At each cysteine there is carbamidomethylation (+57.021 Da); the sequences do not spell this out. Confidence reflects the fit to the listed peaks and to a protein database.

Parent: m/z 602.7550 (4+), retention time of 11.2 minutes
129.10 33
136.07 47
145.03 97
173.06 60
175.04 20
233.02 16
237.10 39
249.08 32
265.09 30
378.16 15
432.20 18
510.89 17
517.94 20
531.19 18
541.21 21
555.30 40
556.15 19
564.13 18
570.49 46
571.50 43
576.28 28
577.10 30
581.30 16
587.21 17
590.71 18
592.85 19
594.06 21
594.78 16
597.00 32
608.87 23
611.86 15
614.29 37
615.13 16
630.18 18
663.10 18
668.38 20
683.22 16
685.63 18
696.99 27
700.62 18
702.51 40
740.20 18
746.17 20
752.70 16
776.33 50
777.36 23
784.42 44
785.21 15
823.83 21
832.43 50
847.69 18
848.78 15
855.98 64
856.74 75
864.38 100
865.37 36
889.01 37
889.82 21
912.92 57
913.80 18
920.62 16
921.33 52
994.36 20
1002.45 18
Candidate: TAM(ox)TYICGECHHENEMRPR
How sure: moderate
Not ruled out: TAMTYICGECHHENEM(ox)RPR (very low)
These differ only in where the modification sits.
Source protein: DNA-directed RNA polymerases I, II, and III subunit RPABC4 (Polr2K, Q6IGE3)
Residues: 12-30
Measured neutral mass: 2406.991 Da
Annotation (best match):
136.07 imm Y
145.03 a2
173.06 b2
175.04 y1
541.21 y4-H2O
683.22 y10 2+
746.17 y17 3+
776.33 y12 2+
856.74 y13 2+
912.92 y14 2+
994.36 y15 2+

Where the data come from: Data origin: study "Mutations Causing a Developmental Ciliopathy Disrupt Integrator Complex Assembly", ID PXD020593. The study covers Drosophila melanogaster and Homo sapiens. Digestion was done with trypsin. Which instrument? Orbitrap Fusion. Low-resolution MS/MS; allow 0.5 m/z on fragment masses.